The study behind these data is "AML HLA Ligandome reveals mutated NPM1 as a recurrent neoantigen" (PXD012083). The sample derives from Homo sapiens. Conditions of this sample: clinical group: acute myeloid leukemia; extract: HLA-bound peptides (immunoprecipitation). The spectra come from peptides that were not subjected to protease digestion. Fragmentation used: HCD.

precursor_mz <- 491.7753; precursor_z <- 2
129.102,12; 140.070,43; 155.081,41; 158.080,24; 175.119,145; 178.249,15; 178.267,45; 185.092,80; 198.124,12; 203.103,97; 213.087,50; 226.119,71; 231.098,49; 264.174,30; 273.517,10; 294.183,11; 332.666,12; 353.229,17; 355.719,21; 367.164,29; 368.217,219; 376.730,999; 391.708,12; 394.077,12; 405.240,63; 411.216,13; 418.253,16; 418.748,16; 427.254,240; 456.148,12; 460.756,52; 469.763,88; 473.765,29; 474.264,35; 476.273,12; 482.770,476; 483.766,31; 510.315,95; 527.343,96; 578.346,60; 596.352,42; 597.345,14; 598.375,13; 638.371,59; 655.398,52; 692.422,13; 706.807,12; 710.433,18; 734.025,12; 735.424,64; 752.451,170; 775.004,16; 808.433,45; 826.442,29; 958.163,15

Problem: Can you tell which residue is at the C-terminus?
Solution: Arginine, symbol R.

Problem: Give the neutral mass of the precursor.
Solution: The calculation (m/z − 1.00728) × 2 returns 981.536 Da.

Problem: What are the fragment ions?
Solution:
| m/z | ion |
|---|---|
| 175.119 | y_1+ +R |
| 527.343 | y_4+ +PVR |
| 264.174 | y_4++ |
| 598.375 | y_5+ +A |
| 655.398 | y_6+ +G |
| 752.451 | y_7+ +P |
| 376.730 | y_7++ |
| 427.254 | y_8++ +T |
| 231.098 | b_2+ +ET |
| 808.433 | b_8+ |
| 510.315 | y_4-NH3+ |
| 638.371 | y_6-NH3+ |
| 735.424 | y_7-NH3+ |
| 368.217 | y_7-NH3++ |
| 418.253 | y_8-H2O++ |
| 213.087 | b_2-H2O+ |
| 367.164 | b_4-H2O+ |
| 203.103 | a_2+ |
| 482.770 | precursor-H2O++ |
| 155.081 | internal PG |
| 226.119 | internal PGA |
| 353.229 | internal PVR |

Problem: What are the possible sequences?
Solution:
#1 ETPGAPVRR: 0.99